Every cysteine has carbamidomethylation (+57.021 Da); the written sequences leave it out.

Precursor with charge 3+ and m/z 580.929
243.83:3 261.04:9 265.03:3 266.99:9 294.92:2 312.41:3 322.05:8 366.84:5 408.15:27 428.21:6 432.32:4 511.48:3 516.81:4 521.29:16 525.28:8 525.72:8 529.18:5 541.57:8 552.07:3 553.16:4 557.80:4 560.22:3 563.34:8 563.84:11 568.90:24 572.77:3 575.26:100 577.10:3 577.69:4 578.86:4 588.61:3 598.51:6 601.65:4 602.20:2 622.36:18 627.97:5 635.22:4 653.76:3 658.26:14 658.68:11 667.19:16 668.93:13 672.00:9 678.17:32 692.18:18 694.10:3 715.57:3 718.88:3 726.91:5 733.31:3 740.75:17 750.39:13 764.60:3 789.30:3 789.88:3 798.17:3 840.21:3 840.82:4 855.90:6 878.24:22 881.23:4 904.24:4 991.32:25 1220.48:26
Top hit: ACDDMVGELQTIFNK
Estimated confidence: confident, 99%
Molecular formula: C73H117N19O26S2
Monoisotopic mass: 1739.7859 Da
Explained intensity: 40%
Bond coverage: 7 of 14
Protein: ATP synthase gamma chain (atpG, K0NG51)
Peak assignments:
mz,ion
261.04,y2
408.15,y3
521.29,y4
622.36,y5
750.39,y6
432.32,y7++
525.72,y9++
692.18,b6
878.24,b8
991.32,b9
560.22,b10++
1220.48,b11
667.19,b12++
740.75,b13++
733.31,y6-NH3
601.65,b11-H2O++
658.26,b12-H2O++

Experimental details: In terms of species, the sample is from Desulfobacula toluolica Tol2. Sample details: strain: Tol2; material: cells. Digestion enzyme: trypsin. Instrument for these spectra: Bruker Daltonics amaZon series. Low-resolution MS/MS; allow 0.5 m/z on fragment masses.